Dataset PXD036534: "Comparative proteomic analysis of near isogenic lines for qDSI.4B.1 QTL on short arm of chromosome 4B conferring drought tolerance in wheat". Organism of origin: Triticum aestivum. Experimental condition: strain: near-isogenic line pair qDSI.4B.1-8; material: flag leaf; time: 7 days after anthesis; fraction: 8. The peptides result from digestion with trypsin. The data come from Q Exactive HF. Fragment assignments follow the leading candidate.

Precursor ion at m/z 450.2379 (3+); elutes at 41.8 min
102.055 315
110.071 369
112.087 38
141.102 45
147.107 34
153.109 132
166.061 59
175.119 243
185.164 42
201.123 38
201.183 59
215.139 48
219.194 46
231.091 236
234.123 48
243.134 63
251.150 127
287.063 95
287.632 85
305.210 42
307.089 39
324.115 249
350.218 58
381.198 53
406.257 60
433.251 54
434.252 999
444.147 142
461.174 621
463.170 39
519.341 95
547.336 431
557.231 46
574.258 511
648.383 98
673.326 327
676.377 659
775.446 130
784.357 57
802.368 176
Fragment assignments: y(1) = 175.12, y(2) = 324.12, y(3) = 461.17, y(3)++ = 231.09, y(4) = 574.26, y(4)++ = 287.63, y(5) = 673.33, y(6) = 802.37, b(1) = 434.25, b(2) = 547.34, b(3) = 676.38, b(4) = 775.45, y(2)-NH3 = 307.09, y(3)-NH3 = 444.15, y(4)-NH3 = 557.23, y(6)-H2O = 784.36, a(1) = 406.26, a(2) = 519.34, a(3) = 648.38, internal LE-CO = 215.14, internal LE = 243.13, internal IH = 251.15, internal HC[Methylthio] = 287.06, internal VIH = 350.22, immonium E = 102.06, immonium H = 110.07, immonium R-NH3 = 112.09, intact tag = 305.21
Leading candidate: [iTRAQ8plex]-ELEVIHC[Methylthio]R
Assignment confidence: 99%
Mods: an iTRAQ 8-plex tag on the N-terminus and methylthio (MMTS) blocking on C7 | Formula: C50[13C]7H97N16[15N]O16S2 | Calculated mass: 1347.6946 Da | Share of listed intensity explained: 91% | Measured neutral mass: 1347.692 Da | Order taken from the database: none